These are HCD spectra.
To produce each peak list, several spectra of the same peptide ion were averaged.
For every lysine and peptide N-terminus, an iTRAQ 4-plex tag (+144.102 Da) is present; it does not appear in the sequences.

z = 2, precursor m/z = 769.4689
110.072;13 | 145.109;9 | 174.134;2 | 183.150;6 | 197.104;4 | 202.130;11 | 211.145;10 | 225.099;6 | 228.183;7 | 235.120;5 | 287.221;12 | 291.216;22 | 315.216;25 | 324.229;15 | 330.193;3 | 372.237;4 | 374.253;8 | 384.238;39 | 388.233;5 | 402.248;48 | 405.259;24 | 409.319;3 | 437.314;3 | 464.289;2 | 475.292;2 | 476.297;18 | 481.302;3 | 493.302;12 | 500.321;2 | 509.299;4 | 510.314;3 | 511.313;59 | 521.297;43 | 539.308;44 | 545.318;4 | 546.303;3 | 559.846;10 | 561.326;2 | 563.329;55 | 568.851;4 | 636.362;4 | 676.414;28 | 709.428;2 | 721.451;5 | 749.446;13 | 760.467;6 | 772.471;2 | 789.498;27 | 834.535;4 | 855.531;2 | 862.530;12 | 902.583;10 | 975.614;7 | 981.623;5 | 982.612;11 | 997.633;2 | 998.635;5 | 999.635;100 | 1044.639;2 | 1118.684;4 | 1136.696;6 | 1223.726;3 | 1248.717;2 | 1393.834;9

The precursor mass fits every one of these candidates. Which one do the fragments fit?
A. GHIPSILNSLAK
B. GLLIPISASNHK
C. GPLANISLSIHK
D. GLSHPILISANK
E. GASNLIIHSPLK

D fits best.

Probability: 99%
Peaks accounted for: 110.072 is Imm-H | 145.109 is whole tag | 174.134 is a(1)+ | 183.150 is int PI-CO | 197.104 is int SH-CO | 202.130 is b(1)+ | 211.145 is int PI | 225.099 is int SH | 235.120 is int HP | 287.221 is a(2)+ | 291.216 is y(1)+ | 315.216 is b(2)+ | 324.229 is int PIL | 374.253 is a(3)+ | 384.238 is b(3)-H2O+ | 388.233 is y(2)-NH3+ | 402.248 is b(3)+ | 405.259 is y(2)+ | 437.314 is int PILI | 476.297 is y(3)+ | 500.321 is y(8)++ | 511.313 is a(4)+ | 521.297 is b(4)-H2O+ | 539.308 is b(4)+ | 545.318 is y(4)-H2O+ | 546.303 is y(4)-NH3+ | 559.846 is y(9)-H2O++ | 563.329 is y(4)+ | 568.851 is y(9)++ | 636.362 is b(5)+ | 676.414 is y(5)+ | 721.451 is a(6)+ | 749.446 is b(6)+ | 760.467 is prec-H2O++ | 772.471 is y(6)-NH3+ | 789.498 is y(6)+ | 834.535 is a(7)+ | 862.530 is b(7)+ | 902.583 is y(7)+ | 975.614 is b(8)+ | 981.623 is y(8)-H2O+ | 982.612 is y(8)-NH3+ | 999.635 is y(8)+ | 1044.639 is b(9)-H2O+ | 1118.684 is y(9)-H2O+ | 1136.696 is y(9)+ | 1223.726 is y(10)+